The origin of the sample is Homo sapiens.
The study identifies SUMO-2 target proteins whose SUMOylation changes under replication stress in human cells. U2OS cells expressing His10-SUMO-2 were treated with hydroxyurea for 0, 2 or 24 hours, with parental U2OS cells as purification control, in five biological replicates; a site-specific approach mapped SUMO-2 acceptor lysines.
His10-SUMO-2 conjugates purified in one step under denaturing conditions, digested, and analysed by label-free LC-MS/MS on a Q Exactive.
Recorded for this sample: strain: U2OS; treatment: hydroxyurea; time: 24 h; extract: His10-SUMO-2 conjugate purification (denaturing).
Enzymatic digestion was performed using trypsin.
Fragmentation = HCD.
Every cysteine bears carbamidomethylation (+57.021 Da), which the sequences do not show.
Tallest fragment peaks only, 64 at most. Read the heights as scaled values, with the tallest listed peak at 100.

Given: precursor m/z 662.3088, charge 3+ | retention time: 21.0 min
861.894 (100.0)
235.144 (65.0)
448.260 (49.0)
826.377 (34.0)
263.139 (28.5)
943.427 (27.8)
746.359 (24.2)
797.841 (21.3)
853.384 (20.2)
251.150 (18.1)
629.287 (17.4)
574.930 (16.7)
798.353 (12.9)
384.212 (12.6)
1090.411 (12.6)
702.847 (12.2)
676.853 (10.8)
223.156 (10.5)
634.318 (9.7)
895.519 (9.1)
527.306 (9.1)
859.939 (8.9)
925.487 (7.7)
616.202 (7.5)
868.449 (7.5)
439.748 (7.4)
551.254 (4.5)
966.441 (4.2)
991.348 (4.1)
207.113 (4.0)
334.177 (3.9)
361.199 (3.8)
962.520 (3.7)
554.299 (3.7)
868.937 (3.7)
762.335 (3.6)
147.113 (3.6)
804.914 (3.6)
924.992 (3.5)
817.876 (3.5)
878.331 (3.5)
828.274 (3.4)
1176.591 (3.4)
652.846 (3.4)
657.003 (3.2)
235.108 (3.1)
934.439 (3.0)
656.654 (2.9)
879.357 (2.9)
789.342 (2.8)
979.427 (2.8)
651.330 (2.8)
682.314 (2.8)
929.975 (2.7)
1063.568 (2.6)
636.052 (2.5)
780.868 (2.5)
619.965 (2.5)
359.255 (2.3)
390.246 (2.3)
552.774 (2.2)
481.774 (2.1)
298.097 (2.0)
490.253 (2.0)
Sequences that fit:
- VYACSHCPDSRRTFTK (0.99)
Mods: only the fixed ones | Monoisotopic mass: 1983.9043 Da | Bond coverage: 9 of 15 | Protein match: Zinc finger protein 532 (ZNF532, Q9HCE3) | Residues: 1084-1099 | Protein's organism: Homo sapiens | Observed mass: 1983.905 Da
Fragment ions: y1 at 147.11, internal-YA-CO at 207.11, internal-YA at 235.11, a2 at 235.14, b2 at 263.14, internal-HC at 298.10, b3 at 334.18, y7-NH3++ at 439.75, y7++ at 448.26, y13+++ at 551.25, y9++ at 554.30, y14+++ at 574.93, y15+++ at 629.29, y10++ at 634.32, y11++ at 702.85, y12++ at 746.36, y13++ at 826.38, y14-NH3++ at 853.38, y14++ at 861.89, b7 at 878.33, y7 at 895.52, y15++ at 943.43, b9 at 1090.41